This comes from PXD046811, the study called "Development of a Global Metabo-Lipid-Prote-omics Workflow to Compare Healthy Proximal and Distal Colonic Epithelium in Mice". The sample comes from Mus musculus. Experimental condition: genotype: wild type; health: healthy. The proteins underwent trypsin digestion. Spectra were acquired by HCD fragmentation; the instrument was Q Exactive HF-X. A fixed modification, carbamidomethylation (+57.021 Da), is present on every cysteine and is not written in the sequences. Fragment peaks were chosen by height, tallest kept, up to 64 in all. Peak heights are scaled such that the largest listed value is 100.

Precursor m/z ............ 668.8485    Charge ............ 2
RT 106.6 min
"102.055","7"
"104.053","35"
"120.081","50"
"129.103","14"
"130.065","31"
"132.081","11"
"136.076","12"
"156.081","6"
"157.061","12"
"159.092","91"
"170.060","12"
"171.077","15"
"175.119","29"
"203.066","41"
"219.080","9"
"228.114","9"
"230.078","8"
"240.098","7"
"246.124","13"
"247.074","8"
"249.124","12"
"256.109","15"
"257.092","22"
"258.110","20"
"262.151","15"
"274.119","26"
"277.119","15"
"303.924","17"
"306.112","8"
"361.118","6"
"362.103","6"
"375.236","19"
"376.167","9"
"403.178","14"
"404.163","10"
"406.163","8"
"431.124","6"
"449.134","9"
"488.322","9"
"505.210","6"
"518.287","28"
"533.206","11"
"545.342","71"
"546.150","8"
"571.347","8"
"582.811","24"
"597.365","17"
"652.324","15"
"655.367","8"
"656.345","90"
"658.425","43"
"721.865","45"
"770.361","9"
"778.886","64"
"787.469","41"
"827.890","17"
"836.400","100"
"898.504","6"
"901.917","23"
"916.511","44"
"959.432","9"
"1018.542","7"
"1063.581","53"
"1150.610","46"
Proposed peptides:
1. WSFEELGLLSR | 99%
Elemental formula: C62H93N15O18 | Calculated mass: 1335.6823 Da | Precursor mass error: +0.1 ppm | Matched intensity: 43% | Protein: Acyl-coenzyme A synthetase ACSM3, mitochondrial (Acsm3, Q3UNX5) | Measured neutral mass: 1335.682 Da | Residues whose order the peaks leave open: none
Ion assignments: imm(E) = 102.055, imm(F) = 120.081, imm(W) = 159.092, y1 = 175.119, a2 = 246.124, internal FE-CO = 249.124, b2-H2O = 256.109, y2 = 262.151, b2 = 274.119, internal FE = 277.119, y3 = 375.236, b3-H2O = 403.178, internal FEE = 406.163, y4 = 488.322, y5 = 545.342, y6 = 658.425, y7 = 787.469, y8-H2O = 898.504, y8 = 916.511, y9 = 1063.581, y10 = 1150.610